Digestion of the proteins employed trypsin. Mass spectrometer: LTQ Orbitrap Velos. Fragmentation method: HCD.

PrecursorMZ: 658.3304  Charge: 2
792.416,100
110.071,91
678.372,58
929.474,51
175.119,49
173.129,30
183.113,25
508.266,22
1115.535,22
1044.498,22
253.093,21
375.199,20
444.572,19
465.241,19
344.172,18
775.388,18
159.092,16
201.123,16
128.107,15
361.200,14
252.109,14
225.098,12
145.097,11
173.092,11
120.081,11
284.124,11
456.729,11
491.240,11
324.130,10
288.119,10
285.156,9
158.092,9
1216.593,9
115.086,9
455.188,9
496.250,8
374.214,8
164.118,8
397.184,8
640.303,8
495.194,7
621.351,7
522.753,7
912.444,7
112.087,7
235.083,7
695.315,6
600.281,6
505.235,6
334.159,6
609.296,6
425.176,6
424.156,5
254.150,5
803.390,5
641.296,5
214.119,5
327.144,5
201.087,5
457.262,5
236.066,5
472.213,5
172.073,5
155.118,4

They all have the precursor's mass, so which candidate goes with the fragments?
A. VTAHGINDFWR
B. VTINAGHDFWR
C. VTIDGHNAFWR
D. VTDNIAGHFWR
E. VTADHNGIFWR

Answer: E

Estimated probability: 99%
Annotation: 175.12: y1; 361.20: y2; 508.27: y3; 621.35: y4; 678.37: y5; 792.42: y6; 929.47: y7; 465.24: y7^2; 1044.50: y8; 522.75: y8^2; 1115.54: y9; 1216.59: y10; 201.12: b2; 695.32: b7; 158.09: y1-NH3; 344.17: y2-NH3; 491.24: y3-NH3; 775.39: y6-NH3; 912.44: y7-NH3; 456.73: y7-NH3^2; 600.28: y10-NH3^2; 183.11: b2-H2O; 254.15: b3-H2O; 173.13: a2; 145.10: internal TA-CO; 172.07: internal NG; 173.09: internal TA; 225.10: internal DH-CO; 252.11: internal HN; 253.09: internal DH; 285.16: internal NGI; 288.12: internal TAD; 324.13: internal ADH; 424.16: internal DHNG; 425.18: internal TADH; 110.07: immonium H; 112.09: immonium R-NH3; 120.08: immonium F; 159.09: immonium W